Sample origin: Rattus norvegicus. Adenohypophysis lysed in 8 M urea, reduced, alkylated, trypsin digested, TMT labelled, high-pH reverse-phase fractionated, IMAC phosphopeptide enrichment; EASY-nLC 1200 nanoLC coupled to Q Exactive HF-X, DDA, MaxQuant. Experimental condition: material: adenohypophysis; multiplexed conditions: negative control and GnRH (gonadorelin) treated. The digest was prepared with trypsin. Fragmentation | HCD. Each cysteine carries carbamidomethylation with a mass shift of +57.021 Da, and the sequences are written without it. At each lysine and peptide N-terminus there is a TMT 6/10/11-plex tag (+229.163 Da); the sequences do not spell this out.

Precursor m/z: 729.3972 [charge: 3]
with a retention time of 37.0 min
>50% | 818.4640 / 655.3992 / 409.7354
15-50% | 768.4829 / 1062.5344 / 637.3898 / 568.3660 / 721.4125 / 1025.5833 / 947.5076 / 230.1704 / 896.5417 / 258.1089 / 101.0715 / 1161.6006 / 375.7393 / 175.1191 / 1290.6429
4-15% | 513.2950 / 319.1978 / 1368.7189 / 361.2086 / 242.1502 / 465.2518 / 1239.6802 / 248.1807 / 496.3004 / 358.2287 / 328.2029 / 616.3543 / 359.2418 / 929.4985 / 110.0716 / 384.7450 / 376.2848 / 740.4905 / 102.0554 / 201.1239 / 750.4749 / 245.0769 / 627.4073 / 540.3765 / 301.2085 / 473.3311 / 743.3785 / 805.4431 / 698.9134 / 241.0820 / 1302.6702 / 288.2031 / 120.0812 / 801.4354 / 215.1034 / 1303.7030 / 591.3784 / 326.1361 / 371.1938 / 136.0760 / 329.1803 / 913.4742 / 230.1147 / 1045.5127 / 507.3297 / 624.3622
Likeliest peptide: AGPLSLQEVDEPPQHALR, firm
Mods: only the fixed ones | Elemental formula: C93[13C]4H157N26[15N]O30 | Error: +0.2 ppm | Explained intensity: 83% | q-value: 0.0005 | Neutral mass: 2185.170 Da | Peptide ends: one end was not made by the enzyme
Peak labels:
- y1, 175.1191
- y2, 288.2031
- y3, 359.2418
- y4, 496.3004
- y5, 624.3622
- y6, 721.4125
- y6^2, 361.2086
- y7, 818.4640
- y7^2, 409.7354
- y8, 947.5076
- y9, 1062.5344
- y10, 1161.6006
- y11, 1290.6429
- b1, 301.2085
- b2, 358.2287
- b4, 568.3660
- b5, 655.3992
- b6, 768.4829
- b7, 896.5417
- b8, 1025.5833
- b10, 1239.6802
- b11, 1368.7189
- y7-NH3, 801.4354
- y8-H2O, 929.4985
- y8-H2O^2, 465.2518
- y9-NH3, 1045.5127
- b5-H2O, 637.3898
- b6-H2O, 750.4749
- a5, 627.4073
- a6, 740.4905
- internal LS, 201.1239
- internal VD, 215.1034
- internal QE-CO, 230.1147
- internal LQ, 242.1502
- internal DE, 245.0769
- internal QE, 258.1089
- internal SLQ, 329.1803
- internal LQE, 371.1938
- imm Q, 101.0715
- imm E, 102.0554
- imm H, 110.0716
- tag ion, 230.1704